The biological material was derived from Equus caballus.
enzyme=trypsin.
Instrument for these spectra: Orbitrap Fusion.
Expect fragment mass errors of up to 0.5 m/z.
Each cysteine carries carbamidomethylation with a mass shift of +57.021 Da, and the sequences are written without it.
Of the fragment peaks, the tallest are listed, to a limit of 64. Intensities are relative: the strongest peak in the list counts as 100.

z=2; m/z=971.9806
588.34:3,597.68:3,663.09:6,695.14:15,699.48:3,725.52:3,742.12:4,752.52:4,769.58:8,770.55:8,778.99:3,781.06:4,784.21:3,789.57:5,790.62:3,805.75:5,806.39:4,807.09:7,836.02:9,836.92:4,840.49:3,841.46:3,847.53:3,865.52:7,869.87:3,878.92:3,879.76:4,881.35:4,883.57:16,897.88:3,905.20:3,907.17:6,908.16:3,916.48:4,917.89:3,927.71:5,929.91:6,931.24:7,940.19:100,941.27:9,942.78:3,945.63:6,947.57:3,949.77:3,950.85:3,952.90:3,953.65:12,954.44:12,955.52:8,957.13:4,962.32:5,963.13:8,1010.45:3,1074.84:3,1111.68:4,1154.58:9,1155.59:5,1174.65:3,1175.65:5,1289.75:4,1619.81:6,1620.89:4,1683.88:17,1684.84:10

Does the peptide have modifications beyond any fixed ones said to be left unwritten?
Yes, the peptide bears cyclisation to pyroglutamate on the N-terminus and oxidation on M14.

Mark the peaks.
588.34 → y10^2
695.14 → y12^2
752.52 → y13^2
781.06 → y14^2
789.57 → y7
790.62 → y7 iso1
916.48 → y17^2
927.71 → y8-18
945.63 → y8
963.13 → precursor-18^2
1154.58 → b11
1155.59 → b11 iso1
1175.65 → y10
1289.75 → y11
1683.88 → b16
1684.84 → b16 iso1

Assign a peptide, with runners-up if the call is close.
[Gln->pyro-Glu]-QATVGDVNTERPGM[Oxidation]LDLK
How sure: firm, 99%
Runners-up: n/a

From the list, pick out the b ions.
b11 and b16.

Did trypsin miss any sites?
The peptide contains none.

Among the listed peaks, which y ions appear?
y7, y8, y10, y11, y12, y13, y14 and y17.

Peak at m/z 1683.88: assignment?
Ion b16 is the peak at m/z 1683.88: the first 16 residues (QATVGDVNTERPGMLD), charge 1+.